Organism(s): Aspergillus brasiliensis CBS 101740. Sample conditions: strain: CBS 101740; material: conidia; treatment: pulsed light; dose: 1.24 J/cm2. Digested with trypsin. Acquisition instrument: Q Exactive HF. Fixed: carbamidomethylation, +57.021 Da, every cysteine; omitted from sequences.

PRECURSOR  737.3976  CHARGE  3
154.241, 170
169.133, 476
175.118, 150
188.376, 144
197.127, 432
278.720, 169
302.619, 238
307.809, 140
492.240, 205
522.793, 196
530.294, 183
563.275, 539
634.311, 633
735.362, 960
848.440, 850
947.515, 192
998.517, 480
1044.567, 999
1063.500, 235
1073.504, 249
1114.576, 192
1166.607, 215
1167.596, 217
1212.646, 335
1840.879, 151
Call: KVPVSNQSGTPAPVITAATSER
Reliability: 90%
Other contenders: -
Modifications: none; Error: +0.3 ppm; Cleavages seen: 9 of 21; Source protein: AMP-activated protein kinase glycogen-binding domain-containing protein (ASPBRDRAFT_583032, A0A1L9UJW4); Protein positions: 456-477; Species: Aspergillus brasiliensis; Neutral mass: 2209.171 Da; Residues the ladder does not order: K1-T10, P11-A12, T19-E21
Interpreted peaks: 169.133: int. VP-CO, 175.118: y1, 197.127: int. VP, 492.240: y4, 522.793: y10²⁺, 563.275: y5, 634.311: y6, 735.362: y7, 848.440: y8, 947.515: y9, 998.517: b10, 1044.567: y10, 1166.607: b12, 1212.646: y12